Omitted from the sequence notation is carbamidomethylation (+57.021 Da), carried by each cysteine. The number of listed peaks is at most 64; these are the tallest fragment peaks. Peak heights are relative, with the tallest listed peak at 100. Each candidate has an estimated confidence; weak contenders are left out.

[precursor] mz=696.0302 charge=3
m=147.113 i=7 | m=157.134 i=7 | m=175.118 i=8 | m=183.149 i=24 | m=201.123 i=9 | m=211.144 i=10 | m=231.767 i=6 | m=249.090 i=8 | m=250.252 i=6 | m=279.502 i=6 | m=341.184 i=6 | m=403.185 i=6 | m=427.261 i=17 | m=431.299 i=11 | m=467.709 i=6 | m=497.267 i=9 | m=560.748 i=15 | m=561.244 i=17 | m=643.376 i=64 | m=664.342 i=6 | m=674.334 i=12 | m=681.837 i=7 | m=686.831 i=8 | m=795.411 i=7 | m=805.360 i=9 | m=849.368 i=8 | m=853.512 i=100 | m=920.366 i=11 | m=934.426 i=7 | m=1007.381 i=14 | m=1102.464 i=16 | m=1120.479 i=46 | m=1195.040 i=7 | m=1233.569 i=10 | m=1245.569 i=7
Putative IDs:
1. ISKDTEMEADIPLPDGVKK [99%]
Monoisotopic mass: 2085.0664 Da
Error: +1.1 ppm
Share of listed intensity explained: 76%
Cleavages seen: 9 of 18
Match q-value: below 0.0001
Protein's organism: Bacillus atrophaeus
Precursor neutral mass: 2085.069 Da
Order not fixed by the main ion series: I1-S2, K3-E6, A9-D10, P12-L13, P14-D15, G16-K18
Annotated peaks: 147.113 is y1; 183.149 is internal IP-CO; 201.123 is b2; 211.144 is internal IP; 403.185 is b7^2+; 427.261 is y8^2+; 431.299 is y4; 467.709 is b8^2+; 497.267 is internal PDGVK; 560.748 is b10^2+; 561.244 is b10^2+ isotope; 643.376 is y6; 674.334 is b6; 805.360 is b7; 853.512 is y8; 934.426 is b8; 1102.464 is b10-H2O; 1120.479 is b10; 1233.569 is b11

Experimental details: This one is from Bacillus atrophaeus ATCC 9372. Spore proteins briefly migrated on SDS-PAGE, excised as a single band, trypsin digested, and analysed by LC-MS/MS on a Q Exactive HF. Recorded for this sample: strain: ATCC 9372; material: spores; extract: SDS-PAGE single band, trypsin digest. Digest: trypsin. Spectra were acquired on Q Exactive HF.